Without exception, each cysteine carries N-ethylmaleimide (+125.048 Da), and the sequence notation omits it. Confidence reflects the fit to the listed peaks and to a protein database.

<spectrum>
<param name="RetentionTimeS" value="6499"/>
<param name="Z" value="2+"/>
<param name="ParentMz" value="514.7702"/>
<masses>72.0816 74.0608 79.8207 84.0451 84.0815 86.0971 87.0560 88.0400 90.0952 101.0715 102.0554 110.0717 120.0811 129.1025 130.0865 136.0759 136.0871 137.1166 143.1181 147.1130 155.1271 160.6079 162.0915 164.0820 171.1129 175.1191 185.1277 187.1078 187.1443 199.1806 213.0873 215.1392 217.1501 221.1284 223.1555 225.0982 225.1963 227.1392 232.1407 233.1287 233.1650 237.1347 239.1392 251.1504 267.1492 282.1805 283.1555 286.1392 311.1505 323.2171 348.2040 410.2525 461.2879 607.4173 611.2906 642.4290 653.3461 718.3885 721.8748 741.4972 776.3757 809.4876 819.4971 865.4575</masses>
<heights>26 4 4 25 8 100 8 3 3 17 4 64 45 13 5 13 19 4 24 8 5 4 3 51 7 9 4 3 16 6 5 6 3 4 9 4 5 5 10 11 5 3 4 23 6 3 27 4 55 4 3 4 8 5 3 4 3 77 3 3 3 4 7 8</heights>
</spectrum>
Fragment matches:
mz,ion
175.12,y1 +R
232.14,y2 +G
718.39,y6
865.46,y7 +F
164.08,b1 +(+26.02)-H
311.15,b2 +F
136.09,a1
283.16,a2
84.05,imm E-H2O
86.10,imm L/I
102.06,imm E
110.07,imm H
120.08,imm F
Call: (+26.02)-HFPFLEGR (confidence 75%)

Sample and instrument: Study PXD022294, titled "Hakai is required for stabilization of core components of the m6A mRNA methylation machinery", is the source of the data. Organism: Drosophila melanogaster. Sample details: strain: S2R+; material: cells; silac mix: Hakai knockdown (heavy) vs lacZ control knockdown (light), forward. Proteolysis was carried out with trypsin. Instrument and fragmentation method: Q Exactive Plus, HCD.